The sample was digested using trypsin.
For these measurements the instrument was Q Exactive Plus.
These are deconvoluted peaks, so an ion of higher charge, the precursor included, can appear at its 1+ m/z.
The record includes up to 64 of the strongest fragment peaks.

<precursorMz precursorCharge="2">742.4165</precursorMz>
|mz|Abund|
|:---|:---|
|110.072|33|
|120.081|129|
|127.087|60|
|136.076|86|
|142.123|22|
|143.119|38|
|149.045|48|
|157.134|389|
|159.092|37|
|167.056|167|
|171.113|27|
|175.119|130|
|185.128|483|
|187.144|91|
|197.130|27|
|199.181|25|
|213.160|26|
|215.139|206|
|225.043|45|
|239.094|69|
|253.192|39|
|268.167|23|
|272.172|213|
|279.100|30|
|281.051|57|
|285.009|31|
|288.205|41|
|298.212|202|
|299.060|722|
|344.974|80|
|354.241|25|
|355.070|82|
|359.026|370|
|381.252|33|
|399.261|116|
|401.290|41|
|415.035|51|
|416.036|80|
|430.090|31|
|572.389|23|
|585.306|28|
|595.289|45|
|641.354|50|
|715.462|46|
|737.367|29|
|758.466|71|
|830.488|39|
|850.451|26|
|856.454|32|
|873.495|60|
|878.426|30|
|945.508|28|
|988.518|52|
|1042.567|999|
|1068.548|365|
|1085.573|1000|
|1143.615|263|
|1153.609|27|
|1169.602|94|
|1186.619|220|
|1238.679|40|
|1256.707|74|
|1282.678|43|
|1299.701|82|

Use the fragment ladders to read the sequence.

Precursor m/z 742.4165 at 2+ works out to 1482.818 Da neutral mass.

Reading the y ions from the C-terminus, with water plus a proton (19.018) as the start:
y1 175.119: +156.101 = R
y2 288.205: +113.086 = L/I
y3 401.290: +113.085 = L/I
y4 572.389: +171.099 = K(+43.01)
y5 758.466: +186.077 = W
y6 873.495: +115.029 = D
y7 988.518: +115.023 = D
y8 1085.573: +97.055 = P
y9 1186.619: +101.046 = T
y10 1299.701: +113.082 = L/I
Step from the final y ion to the whole peptide (MH+): 184.12 = perhaps A + L/I (order unknown)

Beginning at a proton (1.007), read the b ions from the N-terminus:
b2 185.128: +184.121 = perhaps A + L/I (order unknown)
b3 298.212: +113.084 = L/I
b4 399.261: +101.049 = T

Reading, N- to C-terminus: {184.121}LTPDDWK[Carbamyl]LLR (unresolved stretches are given as masses). L = Leu or Ile.

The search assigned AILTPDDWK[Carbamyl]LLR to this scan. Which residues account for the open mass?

Gap 184.121 -> AI (184.121)
Whole peptide: calculated 1482.819 Da, measured 1482.818.

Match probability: 90%
Annotated peaks: 157.13 is a_2, 159.09 is imm. W, 175.12 is y_1, 185.13 is b_2, 187.14 is int. LT-CO, 197.13 is int. LT-H2O, 215.14 is int. LT, 288.21 is y_2, 298.21 is b_3, 381.25 is b_4-H2O, 399.26 is b_4, 401.29 is y_3, 572.39 is y_4, 585.31 is y_9-NH3^2, 641.35 is y_10-H2O^2, 758.47 is y_5, 873.50 is y_6, 988.52 is y_7, 1068.55 is y_8-NH3, 1085.57 is y_8, 1169.60 is y_9-NH3, 1186.62 is y_9, 1282.68 is y_10-NH3, 1299.70 is y_10